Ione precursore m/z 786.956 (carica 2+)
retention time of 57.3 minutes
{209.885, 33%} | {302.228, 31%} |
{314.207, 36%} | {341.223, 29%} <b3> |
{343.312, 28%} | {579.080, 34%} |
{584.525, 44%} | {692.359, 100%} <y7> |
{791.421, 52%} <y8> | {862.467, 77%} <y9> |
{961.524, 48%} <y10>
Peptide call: VLQATVVAVGSGSK(+72.02)GK [outside chance]

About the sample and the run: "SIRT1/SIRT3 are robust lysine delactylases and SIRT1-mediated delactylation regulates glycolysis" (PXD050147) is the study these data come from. Species: Homo sapiens. Sample details: strain: HepG2; material: cells; health: hepatoblastoma; genotype: wild type; extract: lysine lactylation peptide enrichment (pan anti-Kla). Proteins were cut into peptides with trypsin. The instrument in this experiment was Q Exactive HF; ions were fragmented by HCD.